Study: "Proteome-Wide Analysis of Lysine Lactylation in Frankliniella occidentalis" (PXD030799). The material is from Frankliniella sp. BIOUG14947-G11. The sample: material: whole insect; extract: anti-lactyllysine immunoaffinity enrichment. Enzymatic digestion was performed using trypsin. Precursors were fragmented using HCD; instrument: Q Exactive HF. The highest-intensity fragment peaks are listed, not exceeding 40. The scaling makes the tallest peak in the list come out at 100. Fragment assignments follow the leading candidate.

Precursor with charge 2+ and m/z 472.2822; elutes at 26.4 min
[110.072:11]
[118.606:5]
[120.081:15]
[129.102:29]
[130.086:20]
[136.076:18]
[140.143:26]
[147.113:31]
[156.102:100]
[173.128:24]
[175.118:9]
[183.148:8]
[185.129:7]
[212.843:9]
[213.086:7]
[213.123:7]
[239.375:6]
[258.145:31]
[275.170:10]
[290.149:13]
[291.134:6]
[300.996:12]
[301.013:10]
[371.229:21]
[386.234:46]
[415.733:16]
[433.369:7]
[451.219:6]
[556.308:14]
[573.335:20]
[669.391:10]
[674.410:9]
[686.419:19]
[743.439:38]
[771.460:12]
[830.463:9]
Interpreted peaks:
ion	m/z
y(1) +K	147.113
y(2) +Q	275.170
y(5) +ANL	573.335
y(6) +L	686.419
y(7) +G	743.439
b(2) +K(+72.02)G	258.145
b(3) +L	371.229
b(5) +AN	556.308
b(6) +L	669.391
y(1)-H2O	129.102
y(1)-NH3	130.086
b(4)-NH3^2	213.123
a(1)	173.128
Best match: K(+72.02)GLANLQK (90%)
Formula: C41H74N12O13
Theoretical neutral mass: 942.5498 Da
Precursor mass error: +0.0 ppm
Share of listed intensity explained: 43%
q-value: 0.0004
Stretches of unproven order: A4-N5